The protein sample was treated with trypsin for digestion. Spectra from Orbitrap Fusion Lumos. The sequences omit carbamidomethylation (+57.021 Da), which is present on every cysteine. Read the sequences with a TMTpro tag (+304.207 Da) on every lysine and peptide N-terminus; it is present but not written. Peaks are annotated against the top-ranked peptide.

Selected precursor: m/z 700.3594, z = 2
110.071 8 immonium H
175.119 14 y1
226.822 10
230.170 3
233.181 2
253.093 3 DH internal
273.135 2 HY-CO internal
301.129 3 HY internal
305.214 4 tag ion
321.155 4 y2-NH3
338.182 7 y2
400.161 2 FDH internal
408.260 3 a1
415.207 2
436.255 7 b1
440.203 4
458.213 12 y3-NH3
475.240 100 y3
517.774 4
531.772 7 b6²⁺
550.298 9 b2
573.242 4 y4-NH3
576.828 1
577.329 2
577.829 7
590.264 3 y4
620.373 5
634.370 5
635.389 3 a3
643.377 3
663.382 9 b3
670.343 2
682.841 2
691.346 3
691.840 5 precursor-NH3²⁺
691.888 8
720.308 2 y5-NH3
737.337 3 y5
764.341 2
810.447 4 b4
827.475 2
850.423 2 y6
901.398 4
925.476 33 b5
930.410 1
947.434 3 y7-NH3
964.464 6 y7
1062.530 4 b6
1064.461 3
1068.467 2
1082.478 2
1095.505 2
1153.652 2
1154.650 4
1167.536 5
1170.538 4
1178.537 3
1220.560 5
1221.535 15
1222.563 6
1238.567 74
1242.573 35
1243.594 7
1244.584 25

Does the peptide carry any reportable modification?
No, none.

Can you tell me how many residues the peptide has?
8 amino acid residues.

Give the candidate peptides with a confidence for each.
{"MNIFDHYR": "99%"}

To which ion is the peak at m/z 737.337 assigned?
You are looking at y5 at m/z 737.337, which corresponds to the last 5 residues (FDHYR), charge 1+.

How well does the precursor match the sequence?
A theoretical m/z of 700.3592 puts the error at +0.3 ppm.

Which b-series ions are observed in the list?
b1, b2, b3, b4, b5 and b6.

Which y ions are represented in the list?
y1, y2, y3, y4, y5, y6 and y7.